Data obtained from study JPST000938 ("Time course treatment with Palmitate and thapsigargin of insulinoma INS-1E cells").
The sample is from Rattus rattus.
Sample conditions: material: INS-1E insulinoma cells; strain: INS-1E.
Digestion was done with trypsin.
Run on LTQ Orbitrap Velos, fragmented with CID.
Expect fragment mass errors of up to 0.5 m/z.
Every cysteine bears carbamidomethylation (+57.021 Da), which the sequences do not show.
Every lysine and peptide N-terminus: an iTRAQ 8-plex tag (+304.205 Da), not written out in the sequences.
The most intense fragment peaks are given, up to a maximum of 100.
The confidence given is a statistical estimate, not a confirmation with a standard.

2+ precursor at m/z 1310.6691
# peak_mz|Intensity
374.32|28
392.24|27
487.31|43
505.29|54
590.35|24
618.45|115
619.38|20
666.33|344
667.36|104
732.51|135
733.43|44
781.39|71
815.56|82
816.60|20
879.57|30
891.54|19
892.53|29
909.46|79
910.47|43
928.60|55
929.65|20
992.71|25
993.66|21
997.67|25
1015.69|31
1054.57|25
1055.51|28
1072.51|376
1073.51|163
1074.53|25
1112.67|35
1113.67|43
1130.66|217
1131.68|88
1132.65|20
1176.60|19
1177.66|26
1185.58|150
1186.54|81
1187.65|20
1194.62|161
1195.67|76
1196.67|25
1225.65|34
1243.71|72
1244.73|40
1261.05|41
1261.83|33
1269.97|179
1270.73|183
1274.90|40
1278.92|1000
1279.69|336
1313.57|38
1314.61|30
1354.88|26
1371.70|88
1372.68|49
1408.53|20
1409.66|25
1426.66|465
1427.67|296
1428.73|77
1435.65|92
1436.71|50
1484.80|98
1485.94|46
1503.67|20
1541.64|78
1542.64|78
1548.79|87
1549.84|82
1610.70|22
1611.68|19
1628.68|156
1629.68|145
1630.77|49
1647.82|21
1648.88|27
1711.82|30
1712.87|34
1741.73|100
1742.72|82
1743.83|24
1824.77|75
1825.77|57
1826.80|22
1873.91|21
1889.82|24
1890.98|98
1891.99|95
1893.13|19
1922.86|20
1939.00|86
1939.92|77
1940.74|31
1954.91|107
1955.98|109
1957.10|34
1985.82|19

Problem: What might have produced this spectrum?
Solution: SLLNM(ox)LSDLQIYQDSFEQR 0.99

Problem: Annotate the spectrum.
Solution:
1426.66 y11
1072.51 y8
666.33 y5
1427.67 y11 isotope
1073.51 y8 isotope
1194.62 b8
1628.68 y13
1185.58 y9
1629.68 y13 isotope
732.51 b4
618.45 b3
1955.98 b14 isotope
1954.91 b14
667.36 y5 isotope
1741.73 y14
1435.65 b10
1548.79 b11
1742.72 y14 isotope
1549.84 b11 isotope
1186.54 y9 isotope
909.46 y7
1541.64 y12
1542.64 y12 isotope
1195.67 b8 isotope
781.39 y6
505.29 b2
1436.71 b10 isotope
733.43 b4 isotope
487.31 b2-H2O
910.47 y7 isotope
1313.57 y10
1712.87 b12 isotope
879.57 b5
1711.82 b12
1314.61 y10 isotope
1055.51 y8-NH3
392.24 b1
1177.66 b8-NH3
1409.66 y11-NH3
992.71 b6
1054.57 y8-H2O
590.35 a3
1610.70 y13-H2O
1408.53 y11-H2O
619.38 b3 isotope
1176.60 b8-H2O

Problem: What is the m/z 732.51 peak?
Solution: The identity of the m/z 732.51 peak is b4: the first 4 residues (SLLN), charge 1+.